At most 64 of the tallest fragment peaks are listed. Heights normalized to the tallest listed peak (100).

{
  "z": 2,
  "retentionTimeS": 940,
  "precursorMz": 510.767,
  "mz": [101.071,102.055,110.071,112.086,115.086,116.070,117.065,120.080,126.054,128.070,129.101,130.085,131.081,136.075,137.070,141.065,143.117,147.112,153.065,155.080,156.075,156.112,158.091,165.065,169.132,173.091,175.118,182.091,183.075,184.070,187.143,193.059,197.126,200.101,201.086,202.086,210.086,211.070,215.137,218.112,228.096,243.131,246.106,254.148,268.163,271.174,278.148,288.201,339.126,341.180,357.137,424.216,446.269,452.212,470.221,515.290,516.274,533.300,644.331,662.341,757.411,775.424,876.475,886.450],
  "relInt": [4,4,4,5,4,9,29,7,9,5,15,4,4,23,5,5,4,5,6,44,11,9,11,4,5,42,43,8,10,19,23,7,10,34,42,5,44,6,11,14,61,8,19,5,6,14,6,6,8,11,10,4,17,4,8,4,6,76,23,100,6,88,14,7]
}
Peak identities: immonium E (102.055) | immonium R-NH3 (112.086) | a1 (117.065) | y1-NH3 (158.091) | y1 (175.118) | int. TI-CO (187.143) | int. TI-H2O (197.126) | int. TI (215.137) | a2 (218.112) | b2-H2O (228.096) | int. IE (243.131) | b2 (246.106) | y2-NH3 (271.174) | y2 (288.201) | b3-H2O (341.180) | y4 (446.269) | b4-H2O (470.221) | y5-H2O (515.290) | y5-NH3 (516.274) | y5 (533.300) | y6-H2O (644.331) | y6 (662.341) | y7-H2O (757.411) | y7 (775.424) | y8 (876.475)
Best hit: (+57.02)-STIESGTIR
Probability correct: 85%
Competing matches: none
Elemental formula: C41H73N13O17; Calculated monoisotopic mass: 1019.5247 Da; Explained intensity: 58%; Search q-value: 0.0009; Residues the ladder does not order: G6-T7

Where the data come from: This one is from Streptomyces coelicolor A3(2). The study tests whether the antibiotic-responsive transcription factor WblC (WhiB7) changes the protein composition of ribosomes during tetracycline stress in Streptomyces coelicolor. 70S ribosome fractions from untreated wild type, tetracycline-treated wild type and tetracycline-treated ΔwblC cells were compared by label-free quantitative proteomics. Recorded for this sample: strain: A3(2); material: 70S ribosome fraction; genotype: wblC deletion mutant; treatment: tetracycline; dose: 0.25 µg/ml; time: 2 h. Peptides were produced with trypsin as the protease. The spectra come from Q Exactive, and fragmentation was by HCD.